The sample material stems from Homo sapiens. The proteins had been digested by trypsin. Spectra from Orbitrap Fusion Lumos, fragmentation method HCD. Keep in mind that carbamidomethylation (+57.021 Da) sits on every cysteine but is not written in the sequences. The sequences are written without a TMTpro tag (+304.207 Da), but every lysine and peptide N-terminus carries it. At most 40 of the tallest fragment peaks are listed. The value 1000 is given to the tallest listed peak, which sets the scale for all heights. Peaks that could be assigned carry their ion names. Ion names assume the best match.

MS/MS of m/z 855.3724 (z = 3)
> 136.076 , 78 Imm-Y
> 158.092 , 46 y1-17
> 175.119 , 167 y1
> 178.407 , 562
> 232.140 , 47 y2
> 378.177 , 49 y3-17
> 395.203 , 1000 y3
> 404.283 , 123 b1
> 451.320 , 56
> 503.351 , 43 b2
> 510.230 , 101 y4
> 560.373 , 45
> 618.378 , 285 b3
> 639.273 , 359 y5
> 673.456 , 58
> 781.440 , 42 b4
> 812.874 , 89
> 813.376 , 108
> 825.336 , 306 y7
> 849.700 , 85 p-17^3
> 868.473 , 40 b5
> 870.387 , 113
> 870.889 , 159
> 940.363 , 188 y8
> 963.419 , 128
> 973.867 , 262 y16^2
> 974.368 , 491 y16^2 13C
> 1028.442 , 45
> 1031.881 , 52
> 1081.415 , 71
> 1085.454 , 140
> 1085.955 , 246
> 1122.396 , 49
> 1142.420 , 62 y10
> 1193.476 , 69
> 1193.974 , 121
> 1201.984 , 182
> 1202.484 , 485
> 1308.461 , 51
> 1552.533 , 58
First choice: VVDYSQFQESDDADEDYGR, carrying a sodium ion in place of a proton (+21.982 Da) at an undetermined site
Probability: 0.90
Protein match: Nuclear ubiquitous casein and cyclin-dependent kinase substrate 1 (NUCKS1, Q9H1E3); Residues: 10-28